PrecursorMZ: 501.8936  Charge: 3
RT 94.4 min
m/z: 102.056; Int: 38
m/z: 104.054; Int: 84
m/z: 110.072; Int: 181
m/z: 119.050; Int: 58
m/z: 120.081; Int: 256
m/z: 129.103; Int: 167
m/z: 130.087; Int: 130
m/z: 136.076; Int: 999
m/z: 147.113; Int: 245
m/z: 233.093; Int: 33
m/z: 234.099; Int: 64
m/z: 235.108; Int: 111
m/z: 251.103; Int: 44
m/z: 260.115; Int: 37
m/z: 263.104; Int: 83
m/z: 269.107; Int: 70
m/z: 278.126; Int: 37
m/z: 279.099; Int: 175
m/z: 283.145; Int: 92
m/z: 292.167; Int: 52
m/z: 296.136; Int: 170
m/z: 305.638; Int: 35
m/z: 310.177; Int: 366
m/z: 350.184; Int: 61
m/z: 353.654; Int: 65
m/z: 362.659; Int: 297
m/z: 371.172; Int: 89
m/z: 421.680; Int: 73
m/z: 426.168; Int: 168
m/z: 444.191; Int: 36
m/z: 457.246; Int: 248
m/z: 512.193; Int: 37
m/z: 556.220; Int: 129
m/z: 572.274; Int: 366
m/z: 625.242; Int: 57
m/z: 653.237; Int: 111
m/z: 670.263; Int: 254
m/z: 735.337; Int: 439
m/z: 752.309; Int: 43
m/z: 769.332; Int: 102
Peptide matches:
1. GTHMENVYDFYK - almost certain, 99%
Modifications: none | Elemental formula: C68H94N16O21S | Calculated mass: 1502.6500 Da | Precursor mass error: +5.9 ppm | Bond coverage: 8 of 11 | Organism: Homo sapiens | Neutral mass: 1502.659 Da
Peak annotations:
m/z: 102.056; Int: 38 [immonium E]
m/z: 104.054; Int: 84 [immonium M]
m/z: 110.072; Int: 181 [immonium H]
m/z: 119.050; Int: 58 [?]
m/z: 120.081; Int: 256 [immonium F]
m/z: 129.103; Int: 167 [y1-H2O]
m/z: 130.087; Int: 130 [y1-NH3]
m/z: 136.076; Int: 999 [immonium Y]
m/z: 147.113; Int: 245 [y1]
m/z: 233.093; Int: 33 [?]
m/z: 234.099; Int: 64 [?]
m/z: 235.108; Int: 111 [internal-DF-CO]
m/z: 251.103; Int: 44 [internal-YD-CO]
m/z: 260.115; Int: 37 [?]
m/z: 263.104; Int: 83 [internal-DF]
m/z: 269.107; Int: 70 [internal-HM]
m/z: 278.126; Int: 37 [b3-H2O]
m/z: 279.099; Int: 175 [internal-YD]
m/z: 283.145; Int: 92 [?]
m/z: 292.167; Int: 52 [y2-H2O]
m/z: 296.136; Int: 170 [b3]
m/z: 305.638; Int: 35 [?]
m/z: 310.177; Int: 366 [y2]
m/z: 350.184; Int: 61 [?]
m/z: 353.654; Int: 65 [?]
m/z: 362.659; Int: 297 [?]
m/z: 371.172; Int: 89 [?]
m/z: 421.680; Int: 73 [?]
m/z: 426.168; Int: 168 [internal-YDF]
m/z: 444.191; Int: 36 [?]
m/z: 457.246; Int: 248 [y3]
m/z: 512.193; Int: 37 [internal-HMEN]
m/z: 556.220; Int: 129 [b5]
m/z: 572.274; Int: 366 [y4]
m/z: 625.242; Int: 57 [?]
m/z: 653.237; Int: 111 [b6-NH3]
m/z: 670.263; Int: 254 [b6]
m/z: 735.337; Int: 439 [y5]
m/z: 752.309; Int: 43 [b7-NH3]
m/z: 769.332; Int: 102 [b7]

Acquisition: Organism: Homo sapiens. Recorded for this sample: method: Q Exactive, LC-MS/MS. Digestion enzyme: trypsin. These are HCD spectra.